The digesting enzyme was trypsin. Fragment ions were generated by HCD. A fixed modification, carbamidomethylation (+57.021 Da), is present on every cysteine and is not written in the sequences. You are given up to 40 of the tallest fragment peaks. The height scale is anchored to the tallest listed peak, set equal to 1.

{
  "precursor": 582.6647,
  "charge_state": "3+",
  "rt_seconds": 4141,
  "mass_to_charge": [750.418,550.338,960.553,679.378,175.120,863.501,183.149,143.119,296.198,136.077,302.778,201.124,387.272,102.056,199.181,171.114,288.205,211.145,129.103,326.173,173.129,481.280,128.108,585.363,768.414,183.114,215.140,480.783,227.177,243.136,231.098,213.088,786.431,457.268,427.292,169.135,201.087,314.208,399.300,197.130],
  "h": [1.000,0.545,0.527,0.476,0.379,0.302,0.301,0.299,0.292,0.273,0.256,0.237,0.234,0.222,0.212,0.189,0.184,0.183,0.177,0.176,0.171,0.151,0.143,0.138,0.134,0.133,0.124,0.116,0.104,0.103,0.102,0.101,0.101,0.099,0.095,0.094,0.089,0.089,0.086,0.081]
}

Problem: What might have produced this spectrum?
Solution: VTLIETEPLAEYVIR
Certainty: high
Runners-up: none in contention

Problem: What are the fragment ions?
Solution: Imm-E 102.056 | Imm-Y 136.077 | a2 173.129 | y1 175.120 | b2-18 183.114 | int(PL-28) 183.149 | int(TL-18) 197.130 | int(LI-28) 199.181 | int(AE) 201.087 | b2 201.124 | int(PL) 211.145 | int(ET-18) 213.088 | int(TL) 215.140 | int(LI) 227.177 | int(ET) 231.098 | int(IE) 243.136 | y2 288.205 | b3-18 296.198 | b3 314.208 | y3 387.272 | a4 399.300 | b4 427.292 | int(TLIE) 457.268 | y8(2+) 480.783 | y4 550.338 | y5 679.378 | y6 750.418 | b7-18 768.414 | b7 786.431 | y7 863.501 | y8 960.553

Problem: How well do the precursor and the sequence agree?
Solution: The error is +6.4 ppm relative to the theoretical m/z of 582.6610.

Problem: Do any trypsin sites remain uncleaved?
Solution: The peptide contains none.

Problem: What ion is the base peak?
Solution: m/z 750.418 is due to y6, that is, the last 6 residues (AEYVIR), charge 1+.

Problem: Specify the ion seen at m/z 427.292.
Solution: The signal at m/z 427.292 corresponds to b4, namely the first 4 residues (VTLI), charge 1+.